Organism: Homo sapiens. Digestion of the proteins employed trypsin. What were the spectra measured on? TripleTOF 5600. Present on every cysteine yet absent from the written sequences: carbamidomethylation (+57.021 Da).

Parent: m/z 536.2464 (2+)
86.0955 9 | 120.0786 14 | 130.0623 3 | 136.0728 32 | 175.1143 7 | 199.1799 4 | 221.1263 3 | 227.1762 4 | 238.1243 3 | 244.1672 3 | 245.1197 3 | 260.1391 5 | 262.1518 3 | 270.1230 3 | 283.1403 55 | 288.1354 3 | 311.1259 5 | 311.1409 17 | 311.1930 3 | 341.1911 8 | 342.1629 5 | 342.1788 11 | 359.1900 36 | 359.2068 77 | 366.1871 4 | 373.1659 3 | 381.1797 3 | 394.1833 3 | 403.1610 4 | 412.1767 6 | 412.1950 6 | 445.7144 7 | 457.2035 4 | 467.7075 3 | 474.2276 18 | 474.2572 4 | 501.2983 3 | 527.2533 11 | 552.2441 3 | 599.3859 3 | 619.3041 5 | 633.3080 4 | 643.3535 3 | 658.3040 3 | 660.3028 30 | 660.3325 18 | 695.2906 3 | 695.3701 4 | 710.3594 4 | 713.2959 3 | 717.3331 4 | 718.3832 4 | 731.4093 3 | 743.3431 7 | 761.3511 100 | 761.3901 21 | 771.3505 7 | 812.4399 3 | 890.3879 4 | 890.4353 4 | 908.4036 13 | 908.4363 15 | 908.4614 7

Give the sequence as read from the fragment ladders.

The precursor, m/z 536.2464 with charge state 2+, has neutral mass 1070.478 Da.

y ions read from the C-terminal end; the starting point is water plus a proton (19.018):
y2 262.1518: +243.1340 = a gap consistent with D + K, or R + S
y3 359.2068: +97.0550 = P
y4 474.2276: +115.0208 = D
y5 660.3028: +186.0752 = W
y6 761.3511: +101.0483 = T
y7 908.4363: +147.0852 = F
The whole peptide (MH+) lies 163.05 above the last y ion, matching Y

b series, read from the N-terminus, starting from a proton (1.007):
b2 311.1409: +310.1336 = a gap consistent with F + Y
b? 713.2959: +402.1550 = a gap, left open
Spacing between the final b ion and MH+ minus water: 340.18 = a gap, left open

That gives YFTWDP<243.1340>; these steps do not settle the rest.

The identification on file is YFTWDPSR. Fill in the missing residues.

- SR: calculated 243.133, observed 243.1340
The peptide's calculated mass is 1070.482 Da.

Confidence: 99%
Annotation: 262.15 y2 +SR | 359.21 y3 +P | 474.23 y4 +D | 660.30 y5 +W | 761.35 y6 +T | 381.18 y6++ | 908.44 y7 +F | 311.14 b2 +YF | 713.30 b5 +TWD | 245.12 y2-NH3 | 341.19 y3-H2O | 342.18 y3-NH3 | 457.20 y4-NH3 | 743.34 y6-H2O | 445.71 y7-H2O++ | 394.18 b3-H2O | 695.29 b5-H2O | 283.14 a2 | 527.25 precursor-H2O++ | 260.14 int(TW-CO) | 270.12 int(TW-H2O) | 288.14 int(TW) | 403.16 int(TWD) | 120.08 imm F | 136.07 imm Y